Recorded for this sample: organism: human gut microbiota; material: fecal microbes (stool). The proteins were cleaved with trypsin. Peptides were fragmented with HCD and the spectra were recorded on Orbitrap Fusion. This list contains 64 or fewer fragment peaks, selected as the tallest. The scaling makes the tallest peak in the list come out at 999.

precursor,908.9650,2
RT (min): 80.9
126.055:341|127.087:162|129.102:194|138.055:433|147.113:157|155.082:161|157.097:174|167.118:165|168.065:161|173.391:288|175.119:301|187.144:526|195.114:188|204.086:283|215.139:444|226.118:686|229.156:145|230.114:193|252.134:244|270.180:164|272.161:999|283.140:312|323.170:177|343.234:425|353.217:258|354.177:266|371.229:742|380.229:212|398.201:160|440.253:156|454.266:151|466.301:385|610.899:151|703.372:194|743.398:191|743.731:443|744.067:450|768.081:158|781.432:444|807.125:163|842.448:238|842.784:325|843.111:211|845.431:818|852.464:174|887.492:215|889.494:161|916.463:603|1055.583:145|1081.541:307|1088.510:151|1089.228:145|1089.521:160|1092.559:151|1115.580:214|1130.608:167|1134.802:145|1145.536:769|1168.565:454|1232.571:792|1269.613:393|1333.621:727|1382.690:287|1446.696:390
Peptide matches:
1) TIGVLTSGGDAPAM[+15.9949]NAAVR [0.99]
Modifications: oxidation on M14; Precursor mass error: +0.3 ppm; Measured neutral mass: 1815.915 Da
Assignments:
* 175.119 = y1
* 845.431 = y8
* 916.463 = y9
* 1088.510 = y11
* 1145.536 = y12
* 1232.571 = y13
* 1333.621 = y14
* 1446.696 = y15
* 215.139 = b2
* 272.161 = b3
* 371.229 = b4
* 781.432 = y8-CH4SO
* 852.464 = y9-CH4SO
* 1081.541 = y12-CH4SO
* 1168.565 = y13-CH4SO
* 353.217 = b4-H2O
* 466.301 = b5-H2O
* 1269.613 = b14-H2O
* 187.144 = a2
* 343.234 = a4
* 129.102 = internal GV-CO
* 157.097 = internal GV
* 270.180 = internal IGV
* 1089.521 = y11 isotope